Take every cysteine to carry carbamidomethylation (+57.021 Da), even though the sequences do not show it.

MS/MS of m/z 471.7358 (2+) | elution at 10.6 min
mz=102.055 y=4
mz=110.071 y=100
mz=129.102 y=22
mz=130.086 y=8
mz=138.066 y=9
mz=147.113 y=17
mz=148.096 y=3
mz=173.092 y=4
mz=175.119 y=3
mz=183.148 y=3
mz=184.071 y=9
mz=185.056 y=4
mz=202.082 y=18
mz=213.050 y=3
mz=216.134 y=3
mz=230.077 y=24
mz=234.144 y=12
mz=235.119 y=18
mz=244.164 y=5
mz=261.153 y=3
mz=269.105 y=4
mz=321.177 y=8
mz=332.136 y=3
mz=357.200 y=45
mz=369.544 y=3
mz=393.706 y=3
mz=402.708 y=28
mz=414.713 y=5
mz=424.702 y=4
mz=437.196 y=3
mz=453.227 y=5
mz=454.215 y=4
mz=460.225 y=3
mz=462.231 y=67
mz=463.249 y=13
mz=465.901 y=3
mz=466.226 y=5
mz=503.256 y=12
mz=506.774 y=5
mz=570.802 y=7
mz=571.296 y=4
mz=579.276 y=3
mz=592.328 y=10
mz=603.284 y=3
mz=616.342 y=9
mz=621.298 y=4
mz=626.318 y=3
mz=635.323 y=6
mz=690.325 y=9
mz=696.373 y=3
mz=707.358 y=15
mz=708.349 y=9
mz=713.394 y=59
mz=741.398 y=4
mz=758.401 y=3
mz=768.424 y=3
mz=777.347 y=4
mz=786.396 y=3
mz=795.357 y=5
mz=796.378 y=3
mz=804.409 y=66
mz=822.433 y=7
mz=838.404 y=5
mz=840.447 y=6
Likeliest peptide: NDPLNQNK, 99%
Mods: none
Chemical formula: C38H63N13O15
Share of listed intensity explained: 30%
Cleavages seen: 6 of 7
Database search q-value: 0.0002
Observed mass: 941.457 Da
Residues whose order the peaks leave open: N5-Q6
Assignments:
mz=102.055 y=4 label=?
mz=110.071 y=100 label=?
mz=129.102 y=22 label=y1-H2O
mz=130.086 y=8 label=y1-NH3
mz=138.066 y=9 label=?
mz=147.113 y=17 label=y1
mz=148.096 y=3 label=?
mz=173.092 y=4 label=?
mz=175.119 y=3 label=?
mz=183.148 y=3 label=?
mz=184.071 y=9 label=?
mz=185.056 y=4 label=?
mz=202.082 y=18 label=a2
mz=213.050 y=3 label=b2-NH3
mz=216.134 y=3 label=?
mz=230.077 y=24 label=b2
mz=234.144 y=12 label=?
mz=235.119 y=18 label=?
mz=244.164 y=5 label=?
mz=261.153 y=3 label=y2
mz=269.105 y=4 label=?
mz=321.177 y=8 label=?
mz=332.136 y=3 label=?
mz=357.200 y=45 label=y6^2+
mz=369.544 y=3 label=?
mz=393.706 y=3 label=?
mz=402.708 y=28 label=?
mz=414.713 y=5 label=y7^2+
mz=424.702 y=4 label=?
mz=437.196 y=3 label=?
mz=453.227 y=5 label=?
mz=454.215 y=4 label=?
mz=460.225 y=3 label=?
mz=462.231 y=67 label=?
mz=463.249 y=13 label=?
mz=465.901 y=3 label=?
mz=466.226 y=5 label=?
mz=503.256 y=12 label=y4
mz=506.774 y=5 label=?
mz=570.802 y=7 label=?
mz=571.296 y=4 label=?
mz=579.276 y=3 label=?
mz=592.328 y=10 label=?
mz=603.284 y=3 label=?
mz=616.342 y=9 label=y5
mz=621.298 y=4 label=?
mz=626.318 y=3 label=?
mz=635.323 y=6 label=?
mz=690.325 y=9 label=?
mz=696.373 y=3 label=y6-NH3
mz=707.358 y=15 label=?
mz=708.349 y=9 label=?
mz=713.394 y=59 label=y6
mz=741.398 y=4 label=?
mz=758.401 y=3 label=?
mz=768.424 y=3 label=?
mz=777.347 y=4 label=?
mz=786.396 y=3 label=?
mz=795.357 y=5 label=?
mz=796.378 y=3 label=?
mz=804.409 y=66 label=?
mz=822.433 y=7 label=?
mz=838.404 y=5 label=?
mz=840.447 y=6 label=?

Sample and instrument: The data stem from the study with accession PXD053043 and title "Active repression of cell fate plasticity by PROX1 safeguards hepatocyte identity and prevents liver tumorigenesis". Derived from Mus musculus. The study asks whether lineage-specific repressors such as PROX1 actively suppress alternative cell fates to safeguard hepatocyte identity and prevent liver cancer. For the proteomics part, PROX1 was immunoprecipitated from nuclear lysates of mouse liver and hippocampus, with control IgG pull-downs, to identify PROX1 interaction partners. Nuclei isolated from liver or hippocampus; PROX1 or control IgG immunoprecipitation on Protein A/G beads; trypsin digestion by autoSP3; nanoLC C18 60 min gradient, Orbitrap Exploris 480, data-dependent acquisition, MaxQuant label-free quantification. Recorded for this sample: strain: C57BL/6N; extract: nuclear lysate immunoprecipitation. Proteins were digested with trypsin. MS2 spectra: HCD, acquired on Orbitrap Exploris 480.